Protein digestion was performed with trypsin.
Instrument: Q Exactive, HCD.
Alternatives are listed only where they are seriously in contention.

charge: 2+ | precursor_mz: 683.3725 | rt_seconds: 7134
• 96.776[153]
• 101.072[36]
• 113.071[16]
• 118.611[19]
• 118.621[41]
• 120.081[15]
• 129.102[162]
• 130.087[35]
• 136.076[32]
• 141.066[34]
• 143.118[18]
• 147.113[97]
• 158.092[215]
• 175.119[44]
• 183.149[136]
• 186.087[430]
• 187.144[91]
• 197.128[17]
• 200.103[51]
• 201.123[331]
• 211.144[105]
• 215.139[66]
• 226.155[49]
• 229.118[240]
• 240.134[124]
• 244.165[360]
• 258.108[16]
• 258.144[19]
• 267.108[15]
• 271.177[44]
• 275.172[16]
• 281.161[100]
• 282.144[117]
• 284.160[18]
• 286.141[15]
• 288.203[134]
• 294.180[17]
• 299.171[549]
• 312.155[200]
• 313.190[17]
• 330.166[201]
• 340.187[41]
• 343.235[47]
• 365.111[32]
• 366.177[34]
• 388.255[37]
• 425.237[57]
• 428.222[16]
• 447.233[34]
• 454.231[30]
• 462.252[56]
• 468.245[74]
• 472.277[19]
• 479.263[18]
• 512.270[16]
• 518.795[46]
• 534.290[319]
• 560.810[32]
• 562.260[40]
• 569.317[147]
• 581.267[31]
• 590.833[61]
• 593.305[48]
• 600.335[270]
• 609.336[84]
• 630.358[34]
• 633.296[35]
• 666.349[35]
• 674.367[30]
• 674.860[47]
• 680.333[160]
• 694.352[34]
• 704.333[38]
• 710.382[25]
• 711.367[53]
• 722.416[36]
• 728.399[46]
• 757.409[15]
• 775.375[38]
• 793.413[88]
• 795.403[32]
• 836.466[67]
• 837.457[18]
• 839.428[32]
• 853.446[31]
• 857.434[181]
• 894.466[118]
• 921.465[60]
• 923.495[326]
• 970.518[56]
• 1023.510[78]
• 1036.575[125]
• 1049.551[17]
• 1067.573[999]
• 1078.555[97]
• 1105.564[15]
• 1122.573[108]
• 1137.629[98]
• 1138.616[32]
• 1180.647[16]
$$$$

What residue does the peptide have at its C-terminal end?
The residue is lysine (K).

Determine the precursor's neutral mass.
Using (m/z − 1.00728) × 2, the mass is 1364.730 Da.

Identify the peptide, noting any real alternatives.
DLSLTNIHEVPK [0.99]

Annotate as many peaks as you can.
129.102 [y1-H2O] | 130.087 [y1-NH3] | 147.113 [y1] | 201.123 [a2] | 226.155 [y2-H2O] | 229.118 [b2] | 244.165 [y2] | 343.235 [y3] | 366.177 [HEV internal] | 472.277 [y4] | 479.263 [IHEV internal] | 512.270 [b5-H2O] | 569.317 [y10++] | 609.336 [y5] | 674.367 [prec-H2O++] | 674.860 [prec-NH3++] | 722.416 [y6] | 757.409 [b7] | 836.466 [y7] | 894.466 [b8] | 1023.510 [b9] | 1122.573 [b10] | 1137.629 [y10]

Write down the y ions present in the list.
y1, y2, y3, y4, y5, y6, y7 and y10.